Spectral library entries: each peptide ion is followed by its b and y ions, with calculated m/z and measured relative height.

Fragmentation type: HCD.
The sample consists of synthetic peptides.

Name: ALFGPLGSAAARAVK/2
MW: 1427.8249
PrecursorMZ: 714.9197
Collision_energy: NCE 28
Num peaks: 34
147.1128 9 y1
185.1284 14 b2
246.1812 3 y2
317.2183 2 y3
332.1969 6 b3
387.2350 4 y8(2+)
389.2183 10 b4
415.7458 1 y9(2+)
473.3195 3 y4
486.2711 4 b5
520.8142 47 y11(2+)
544.3566 4 y5
549.3250 65 y12(2+)
556.8142 1 b12(2+)
592.3328 5 b13(2+)
599.3552 6 b6
615.3937 8 y6
622.8591 100 y13(2+)
641.8669 4 b14(2+)
656.3766 3 b7
679.4012 10 y14(2+)
686.4308 10 y7
743.4086 1 b8
773.4628 14 y8
814.4457 1 b9
830.4843 36 y9
943.5684 5 y10
956.5200 1 b11
1040.6211 27 y11
1097.6426 25 y12
1112.6211 2 b12
1183.6582 2 b13
1244.7109 9 y13
1282.7267 6 b14

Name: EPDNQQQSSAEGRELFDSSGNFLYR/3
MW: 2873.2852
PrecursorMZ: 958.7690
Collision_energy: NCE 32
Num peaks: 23
175.1190 38 y1
227.1026 11 b2
338.1823 10 y2
451.2664 6 y3
584.2311 11 b5
712.2897 7 b6
769.3992 12 y6
802.3968 7 y13(2+)
830.9075 51 y14(2+)
840.3483 3 b7
856.4312 17 y7
895.4288 25 y15(2+)
930.9474 23 y16(2+)
943.4632 79 y8
974.4634 37 y17(2+)
1017.9794 100 y18(2+)
1058.4901 23 y9
1082.0087 65 y19(2+)
1146.0380 36 y20(2+)
1205.5586 19 y10
1267.0887 4 y22(2+)
1318.6426 7 y11
1447.6852 5 y12

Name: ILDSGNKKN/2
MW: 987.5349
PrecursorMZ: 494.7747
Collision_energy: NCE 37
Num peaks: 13
133.0608 19 y1
227.1754 44 b2
261.1557 24 y2
324.1772 18 y6(2+)
342.2024 9 b3
381.6907 16 y7(2+)
389.2507 27 y3
438.2327 21 y8(2+)
503.2936 10 y4
560.3151 23 y5
647.3471 54 y6
762.3741 100 y7
875.4581 34 y8

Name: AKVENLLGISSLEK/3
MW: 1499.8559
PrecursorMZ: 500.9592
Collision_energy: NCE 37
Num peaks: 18
147.1128 14 y1
200.1394 11 b2
271.6503 2 b5(2+)
276.1554 23 y2
299.2078 5 b3
338.6974 1 y6(2+)
389.2395 15 y3
413.2451 2 b8(2+)
428.2504 9 b4
476.2715 21 y4
542.2933 27 b5
563.3035 67 y5
655.3774 43 b6
676.3876 11 y6
733.4091 100 y7
768.4614 2 b7
825.4828 6 b8
846.4931 9 y8

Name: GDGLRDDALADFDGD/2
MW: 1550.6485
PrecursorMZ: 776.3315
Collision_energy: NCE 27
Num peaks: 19
134.0448 19 y1
173.0557 15 b2
191.0663 20 y2
230.0771 6 b3
306.0932 43 y3
453.1616 24 y4
492.7409 14 b10(2+)
499.2623 6 b5
550.2543 27 b11(2+)
568.1885 16 y5
623.7886 8 b12(2+)
639.2256 14 y6
681.3021 23 b13(2+)
729.3162 13 b7
800.3533 35 b8
913.4374 92 b9
984.4745 93 b10
1099.5015 100 b11
1246.5698 27 b12

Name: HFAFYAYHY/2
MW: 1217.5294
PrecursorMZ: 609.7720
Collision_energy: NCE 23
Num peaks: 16
182.0812 19 y1
285.1346 99 b2
319.1401 60 y2
356.1717 13 b3
432.1898 2 y6(2+)
482.2034 11 y3
503.2401 8 b4
519.2350 100 b8(2+)
553.2405 19 y4
666.3035 6 b5
716.3038 11 y5
737.3406 18 b6
863.3723 18 y6
900.4039 71 b7
934.4094 90 y7
1081.4778 54 y8

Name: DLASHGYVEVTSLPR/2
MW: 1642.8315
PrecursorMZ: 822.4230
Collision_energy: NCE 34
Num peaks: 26
175.1190 24 y1
229.1183 55 b2
272.1717 35 y2
300.1554 30 b3
385.2558 8 y3
387.1874 7 b4
472.2878 12 y4
524.2463 16 b5
573.3355 24 y5
581.2678 24 b6
629.3329 56 y11(2+)
672.4039 28 y6
672.8489 18 y12(2+)
708.3675 13 y13(2+)
744.3311 16 b7
764.9095 9 y14(2+)
801.4465 41 y7
843.3995 10 b8
900.5149 43 y8
972.4421 5 b9
1063.5782 29 y9
1071.5105 3 b10
1120.5997 100 y10
1257.6586 15 y11
1344.6907 8 y12
1415.7278 1 y13

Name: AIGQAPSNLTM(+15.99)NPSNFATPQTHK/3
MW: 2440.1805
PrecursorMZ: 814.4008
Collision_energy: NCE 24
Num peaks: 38
147.1128 1 y1
185.1284 18 b2
242.1499 3 b3
284.1717 1 y2
305.6690 2 y5(2+)
356.1928 1 y6(2+)
370.2085 11 b4
385.2194 1 y3
391.7114 1 y7(2+)
441.2456 24 b5
465.2456 1 y8(2+)
522.2671 2 y9(2+)
538.2984 1 b6
610.3307 16 y5
614.3094 8 y11(2+)
625.3304 1 b7
671.3309 2 y12(2+)
711.3784 6 y6
739.3734 1 b8
744.8486 1 y13(2+)
782.4155 8 y7
795.3725 5 y14(2+)
851.9145 3 y15(2+)
908.9360 3 y16(2+)
929.4839 5 y8
952.4520 3 y17(2+)
1000.9784 100 y18(2+)
1036.4969 36 y19(2+)
1043.5269 4 y9
1100.5262 4 y20(2+)
1100.5405 4 b11
1129.0370 34 y21(2+)
1130.5588 8 y10
1214.5834 3 b12
1227.6117 6 y11
1341.6545 2 y12
1488.6899 1 y13
1589.7377 1 y14

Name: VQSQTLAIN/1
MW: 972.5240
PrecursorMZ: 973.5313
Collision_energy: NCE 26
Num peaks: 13
133.0608 2 y1
228.1343 35 b2
246.1448 10 y2
315.1663 9 b3
317.1819 4 y3
443.2249 21 b4
531.3137 14 y5
544.2725 35 b5
657.3566 51 b6
659.3723 4 y6
728.3937 100 b7
746.4043 9 y7
841.4778 55 b8

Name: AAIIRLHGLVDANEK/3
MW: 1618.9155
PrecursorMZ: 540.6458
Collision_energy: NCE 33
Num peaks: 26
143.0815 20 b2
147.1128 100 y1
256.1656 9 b3
276.1554 5 y2
388.2505 15 b7(2+)
390.1983 11 y3
416.7612 45 b8(2+)
461.2354 27 y4
473.3033 21 b9(2+)
491.7513 4 y9(2+)
522.8375 8 b10(2+)
525.3508 10 b5
576.2624 23 y5
580.3510 24 b11(2+)
615.8695 7 b12(2+)
626.3439 13 y11(2+)
638.4348 10 b6
672.8909 11 b13(2+)
675.3308 21 y6
682.8859 41 y12(2+)
737.4122 7 b14(2+)
739.4279 47 y13(2+)
774.9465 16 y14(2+)
788.4149 7 y7
832.5152 7 b8
845.4363 17 y8

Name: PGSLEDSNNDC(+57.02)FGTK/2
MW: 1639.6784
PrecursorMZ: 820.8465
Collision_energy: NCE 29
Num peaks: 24
147.1128 22 y1
155.0815 48 b2
242.1135 96 b3
248.1605 18 y2
305.1819 56 y3
355.1976 31 b4
452.2504 34 y4
484.2402 53 b5
599.2672 55 b6
612.2810 54 y5
643.7513 4 y11(2+)
686.2991 9 b7
727.3079 22 y6
800.3421 9 b8
841.3509 32 y7
914.3850 5 b9
955.3938 36 y8
1029.4120 22 b10
1042.4258 84 y9
1157.4528 100 y10
1286.4954 71 y11
1399.5795 21 y12
1486.6115 17 y13
1543.6329 23 y14